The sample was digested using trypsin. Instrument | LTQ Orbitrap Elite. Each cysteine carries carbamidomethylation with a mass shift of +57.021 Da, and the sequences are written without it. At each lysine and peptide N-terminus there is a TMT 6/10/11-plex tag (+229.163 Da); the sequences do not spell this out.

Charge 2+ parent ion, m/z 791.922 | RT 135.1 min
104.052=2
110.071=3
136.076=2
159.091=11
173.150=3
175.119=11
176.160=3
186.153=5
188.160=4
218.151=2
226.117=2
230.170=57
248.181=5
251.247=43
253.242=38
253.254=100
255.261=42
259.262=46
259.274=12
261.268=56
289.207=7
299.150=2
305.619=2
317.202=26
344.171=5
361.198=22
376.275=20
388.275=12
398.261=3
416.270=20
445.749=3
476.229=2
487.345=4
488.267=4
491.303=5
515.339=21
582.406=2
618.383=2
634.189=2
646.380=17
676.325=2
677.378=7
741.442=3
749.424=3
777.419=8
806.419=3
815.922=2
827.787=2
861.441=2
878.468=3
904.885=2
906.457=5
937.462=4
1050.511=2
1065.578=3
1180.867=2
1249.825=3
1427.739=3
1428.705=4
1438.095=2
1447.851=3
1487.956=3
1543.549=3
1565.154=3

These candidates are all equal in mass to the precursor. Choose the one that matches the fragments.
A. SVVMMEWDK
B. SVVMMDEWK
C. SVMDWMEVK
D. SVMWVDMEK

A (SVVMMEWDK). The number of matched b and y ions is 11 for A, 8 for B, 3 for C and 3 for D.

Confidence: firm
Annotation:
* 104.052 = M immonium
* 159.091 = W immonium
* 230.170 = whole tag
* 289.207 = a1
* 317.202 = b1
* 376.275 = y1
* 388.275 = a2
* 398.261 = b2-H2O
* 416.270 = b2
* 487.345 = a3
* 491.303 = y2
* 515.339 = b3
* 618.383 = a4
* 646.380 = b4
* 677.378 = y3
* 749.424 = a5
* 777.419 = b5
* 806.419 = y4
* 878.468 = a6
* 906.457 = b6
* 937.462 = y5